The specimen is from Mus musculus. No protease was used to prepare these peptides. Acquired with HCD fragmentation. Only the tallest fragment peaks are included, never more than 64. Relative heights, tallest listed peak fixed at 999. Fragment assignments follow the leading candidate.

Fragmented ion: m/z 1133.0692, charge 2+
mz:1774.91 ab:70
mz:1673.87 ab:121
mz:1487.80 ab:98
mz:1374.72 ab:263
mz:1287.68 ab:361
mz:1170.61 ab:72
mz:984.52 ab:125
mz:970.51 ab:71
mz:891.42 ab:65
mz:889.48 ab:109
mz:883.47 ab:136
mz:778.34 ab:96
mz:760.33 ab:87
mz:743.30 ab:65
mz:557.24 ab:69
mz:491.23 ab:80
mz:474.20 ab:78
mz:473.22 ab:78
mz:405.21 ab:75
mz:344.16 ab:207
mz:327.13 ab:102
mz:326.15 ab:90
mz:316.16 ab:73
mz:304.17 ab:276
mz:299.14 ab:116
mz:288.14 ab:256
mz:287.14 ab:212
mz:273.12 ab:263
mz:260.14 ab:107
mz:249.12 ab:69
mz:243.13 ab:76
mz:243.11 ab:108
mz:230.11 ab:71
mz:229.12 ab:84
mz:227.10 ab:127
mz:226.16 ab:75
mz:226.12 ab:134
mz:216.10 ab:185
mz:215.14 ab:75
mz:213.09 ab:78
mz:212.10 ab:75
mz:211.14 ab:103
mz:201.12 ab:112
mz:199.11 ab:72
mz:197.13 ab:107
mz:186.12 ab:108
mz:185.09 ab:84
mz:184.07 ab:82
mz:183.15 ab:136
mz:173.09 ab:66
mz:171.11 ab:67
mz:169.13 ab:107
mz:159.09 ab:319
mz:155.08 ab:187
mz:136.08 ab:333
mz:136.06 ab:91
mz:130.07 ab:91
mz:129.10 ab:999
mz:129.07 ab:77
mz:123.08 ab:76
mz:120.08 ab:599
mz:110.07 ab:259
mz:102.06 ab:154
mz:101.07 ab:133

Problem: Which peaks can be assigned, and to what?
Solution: 102.06 is imm. E; 120.08 is imm. F; 159.09 is imm. W; 212.10 is GAT-H2O internal; 216.10 is b2; 230.11 is GAT internal; 243.11 is NGA internal; 273.12 is b3; 304.17 is y2; 316.16 is a4; 326.15 is b4-H2O; 327.13 is b4-NH3; 344.16 is b4; 405.21 is y3; 473.22 is b5-H2O; 474.20 is b5-NH3; 491.23 is b5; 760.33 is b8-H2O; 778.34 is b8; 889.48 is y8; 891.42 is b9; 1287.68 is y12; 1374.72 is y13; 1487.80 is y14; 1673.87 is y16; 1774.91 is y17

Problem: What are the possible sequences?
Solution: TNGAFTGEISPGMIKDLGATWV
Reliability: firm

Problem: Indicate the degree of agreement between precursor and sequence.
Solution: The m/z calculates to 1133.0646, so the error is +4.0 ppm.